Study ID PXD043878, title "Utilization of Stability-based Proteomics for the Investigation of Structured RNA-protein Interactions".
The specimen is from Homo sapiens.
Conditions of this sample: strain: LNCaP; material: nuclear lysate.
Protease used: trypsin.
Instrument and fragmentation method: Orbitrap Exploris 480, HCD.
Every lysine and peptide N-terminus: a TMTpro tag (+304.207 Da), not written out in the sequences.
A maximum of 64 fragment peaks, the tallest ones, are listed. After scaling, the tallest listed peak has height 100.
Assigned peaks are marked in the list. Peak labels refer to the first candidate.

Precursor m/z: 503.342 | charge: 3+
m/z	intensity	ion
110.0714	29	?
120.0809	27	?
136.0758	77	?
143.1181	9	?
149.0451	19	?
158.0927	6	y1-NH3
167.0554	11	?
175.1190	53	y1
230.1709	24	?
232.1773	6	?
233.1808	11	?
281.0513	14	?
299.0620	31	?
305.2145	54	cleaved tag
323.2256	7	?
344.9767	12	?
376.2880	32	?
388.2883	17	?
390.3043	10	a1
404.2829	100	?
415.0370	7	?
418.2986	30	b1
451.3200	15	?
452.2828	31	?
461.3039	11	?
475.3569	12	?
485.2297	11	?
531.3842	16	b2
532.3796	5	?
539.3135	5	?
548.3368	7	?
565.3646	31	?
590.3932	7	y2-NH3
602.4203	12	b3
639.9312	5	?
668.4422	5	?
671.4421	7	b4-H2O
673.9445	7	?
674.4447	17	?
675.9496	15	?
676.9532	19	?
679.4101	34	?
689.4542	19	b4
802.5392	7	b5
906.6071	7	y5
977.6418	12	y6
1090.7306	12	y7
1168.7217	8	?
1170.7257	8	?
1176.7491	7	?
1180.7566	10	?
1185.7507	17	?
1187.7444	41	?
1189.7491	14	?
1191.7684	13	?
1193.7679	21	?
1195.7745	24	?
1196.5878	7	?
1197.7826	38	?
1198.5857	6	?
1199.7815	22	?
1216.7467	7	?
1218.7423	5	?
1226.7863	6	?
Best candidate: LLASLVKR [confident]
PTMs: only the fixed ones; Formula: C57[13C]14H128N14[15N]4O16; Calculated mass: 1507.0107 Da; Bonds covered: 6 of 7; Species: Homo sapiens; Order not fixed by the main ion series: V6-K7